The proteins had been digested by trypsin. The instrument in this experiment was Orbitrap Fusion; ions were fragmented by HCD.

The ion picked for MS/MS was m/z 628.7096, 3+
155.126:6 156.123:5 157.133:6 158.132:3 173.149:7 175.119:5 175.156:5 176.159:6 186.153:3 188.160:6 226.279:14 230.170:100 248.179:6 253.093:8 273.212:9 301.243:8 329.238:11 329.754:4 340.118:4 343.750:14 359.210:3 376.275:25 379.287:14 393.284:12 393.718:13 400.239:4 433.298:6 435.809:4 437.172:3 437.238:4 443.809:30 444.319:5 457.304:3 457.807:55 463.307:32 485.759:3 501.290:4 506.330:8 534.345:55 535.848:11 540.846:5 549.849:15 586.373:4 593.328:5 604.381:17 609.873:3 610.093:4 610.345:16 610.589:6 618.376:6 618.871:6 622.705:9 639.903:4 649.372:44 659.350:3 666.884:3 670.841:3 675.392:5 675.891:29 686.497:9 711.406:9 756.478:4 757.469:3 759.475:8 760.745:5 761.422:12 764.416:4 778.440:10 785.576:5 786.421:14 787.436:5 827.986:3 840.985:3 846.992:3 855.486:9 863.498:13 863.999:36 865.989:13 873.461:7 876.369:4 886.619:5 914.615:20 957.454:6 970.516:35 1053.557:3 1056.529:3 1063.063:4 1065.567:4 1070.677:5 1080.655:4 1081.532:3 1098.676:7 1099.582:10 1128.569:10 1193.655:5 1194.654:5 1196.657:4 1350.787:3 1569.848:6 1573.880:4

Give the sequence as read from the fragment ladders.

Charge 3+ and m/z 628.7096 put the neutral mass of the precursor at 1883.107 Da.

Reading from the C-terminal end, the y series starts at water plus a proton (19.018):
y1 376.275: +357.257 = K(+229.16)
y2 463.307: +87.032 = S
y3 534.345: +71.038 = A
y4 649.372: +115.027 = D
y5 786.421: +137.049 = H
y6 873.461: +87.040 = S
y7 970.516: +97.055 = P
Interval from the last y ion to the full peptide (MH+): 913.60 = a gap, not read here

The b series is read from the N-terminus and starts from a proton (1.007):
b1 329.238: +328.231 = V with the terminal +229.16
b2 686.497: +357.259 = K(+229.16)
b3 785.576: +99.079 = V
b4 914.615: +129.039 = E
b? 1350.787: +436.172 = a gap, not read here
The last b ion falls 515.32 short of MH+ minus water, which corresponds to a gap, not read here

Peptide matched to the spectrum: [TMT6plex]-VK[TMT6plex]VEPSHDASK[TMT6plex], computed mass 1883.108 Da.

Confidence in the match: confident, 99%
Fragment annotation: [(230.170, "intact tag"), (253.093, "int HD"), (301.243, "a1"), (329.238, "b1"), (343.750, "b2++"), (376.275, "y1"), (393.284, "b3++"), (393.718, "y5++"), (437.238, "y6++"), (457.807, "b4++"), (463.307, "y2"), (485.759, "y7++"), (506.330, "b5++"), (534.345, "y3"), (540.846, "b6-H2O++"), (549.849, "b6++"), (586.373, "int K[TMT6plex]VE"), (609.873, "b7-NH3++"), (618.376, "b7++"), (622.705, "prec-H2O+++"), (649.372, "y4"), (666.884, "b8-H2O++"), (675.891, "b8++"), (686.497, "b2"), (711.406, "b9++"), (778.440, "y10++"), (785.576, "b3"), (786.421, "y5"), (873.461, "y6"), (914.615, "b4"), (970.516, "y7"), (1081.532, "y8-H2O"), (1098.676, "b6"), (1350.787, "b8")]